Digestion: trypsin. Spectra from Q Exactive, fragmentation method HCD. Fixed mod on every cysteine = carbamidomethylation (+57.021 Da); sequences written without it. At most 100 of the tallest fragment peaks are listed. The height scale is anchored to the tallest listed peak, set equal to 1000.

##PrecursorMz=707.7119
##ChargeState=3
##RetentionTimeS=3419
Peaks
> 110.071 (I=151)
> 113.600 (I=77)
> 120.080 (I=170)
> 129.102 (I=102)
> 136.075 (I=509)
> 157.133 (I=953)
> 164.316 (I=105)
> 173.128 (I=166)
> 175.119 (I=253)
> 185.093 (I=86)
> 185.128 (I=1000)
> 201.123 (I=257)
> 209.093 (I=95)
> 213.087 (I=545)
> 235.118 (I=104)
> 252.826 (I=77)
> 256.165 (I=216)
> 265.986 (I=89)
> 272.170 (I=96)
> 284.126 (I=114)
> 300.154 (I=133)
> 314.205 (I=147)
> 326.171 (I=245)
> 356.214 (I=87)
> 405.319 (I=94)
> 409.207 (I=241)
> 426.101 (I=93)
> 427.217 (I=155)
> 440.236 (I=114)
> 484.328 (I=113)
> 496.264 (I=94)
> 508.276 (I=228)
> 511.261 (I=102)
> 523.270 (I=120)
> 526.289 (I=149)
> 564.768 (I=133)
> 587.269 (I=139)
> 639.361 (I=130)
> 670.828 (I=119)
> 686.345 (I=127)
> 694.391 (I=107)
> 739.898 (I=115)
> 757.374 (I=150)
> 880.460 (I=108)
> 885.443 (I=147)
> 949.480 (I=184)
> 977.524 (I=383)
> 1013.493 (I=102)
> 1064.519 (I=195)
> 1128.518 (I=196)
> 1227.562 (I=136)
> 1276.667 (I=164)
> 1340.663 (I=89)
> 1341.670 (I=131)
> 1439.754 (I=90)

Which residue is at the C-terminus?
R, that is, arginine.

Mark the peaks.
y(1) 175.119; y(3) 440.236; y(4) 587.269; y(5) 686.345; y(6) 757.374; y(7) 885.443; y(9) 1013.493; y(10) 1128.518; y(10)^2 564.768; y(12) 1340.663; y(12)^2 670.828; y(13) 1439.754; b(2) 185.128; b(3) 256.165; y(4)-CH4SO 523.270; y(10)-CH4SO 1064.519; y(12)-CH4SO 1276.667; a(2) 157.133; internal-APD 284.126; internal-LTV 314.205; internal-PDL 326.171; internal-PDLT 427.217; internal-PDLTV 526.289; immonium H 110.071; y(12)+i 1341.670

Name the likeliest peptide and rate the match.
ALAPDLTVLVDGAQAVM(+15.99)HQR (very strong)